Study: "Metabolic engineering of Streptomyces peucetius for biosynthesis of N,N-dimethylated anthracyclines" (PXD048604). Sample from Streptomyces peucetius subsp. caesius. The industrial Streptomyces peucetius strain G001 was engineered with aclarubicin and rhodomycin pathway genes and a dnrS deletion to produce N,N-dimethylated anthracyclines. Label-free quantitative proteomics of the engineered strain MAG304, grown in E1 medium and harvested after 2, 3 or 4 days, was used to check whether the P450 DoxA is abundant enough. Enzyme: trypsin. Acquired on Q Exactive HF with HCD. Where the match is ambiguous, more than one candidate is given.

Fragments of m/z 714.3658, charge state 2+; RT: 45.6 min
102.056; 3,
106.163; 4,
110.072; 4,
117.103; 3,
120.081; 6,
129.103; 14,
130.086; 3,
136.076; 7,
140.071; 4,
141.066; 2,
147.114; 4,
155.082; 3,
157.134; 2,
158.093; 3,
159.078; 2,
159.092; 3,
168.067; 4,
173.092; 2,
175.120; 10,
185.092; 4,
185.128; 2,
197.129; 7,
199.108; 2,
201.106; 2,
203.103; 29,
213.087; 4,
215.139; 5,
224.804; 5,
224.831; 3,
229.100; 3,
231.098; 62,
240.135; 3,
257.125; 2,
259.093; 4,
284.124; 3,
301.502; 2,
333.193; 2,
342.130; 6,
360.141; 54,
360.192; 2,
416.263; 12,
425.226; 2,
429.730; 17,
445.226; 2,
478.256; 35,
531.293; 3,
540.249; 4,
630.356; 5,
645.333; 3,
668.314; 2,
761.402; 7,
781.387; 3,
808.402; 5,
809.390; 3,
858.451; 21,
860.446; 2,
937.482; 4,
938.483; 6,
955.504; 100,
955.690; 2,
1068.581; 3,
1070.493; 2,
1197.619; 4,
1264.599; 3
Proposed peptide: TEEIPPMVDQIR
Confidence: confident
Calculated mass: 1426.7126 Da
Precursor mass error: +3.1 ppm
Matched intensity: 74%
Bond coverage: 9 of 11
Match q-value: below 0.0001
Protein match: Gamma-aminobutyraldehyde dehydrogenase (OGH68_26705, A0ABY6ICG6)
Neutral mass: 1426.717 Da
Fragment ions: 175.120 y(1)+, 416.263 y(3)+, 531.293 y(4)+, 630.356 y(5)+, 761.402 y(6)+, 858.451 y(7)+, 429.730 y(7)++, 955.504 y(8)+, 478.256 y(8)++, 1068.581 y(9)+, 1197.619 y(10)+, 231.098 b(2)+, 360.141 b(3)+, 158.093 y(1)-NH3+, 937.482 y(8)-H2O+, 938.483 y(8)-NH3+, 213.087 b(2)-H2O+, 342.130 b(3)-H2O+, 203.103 a(2)+, 201.106 internal-PM-CO, 229.100 internal-PM, 259.093 internal-EE, 540.249 internal-PPMVD, 102.056 E immonium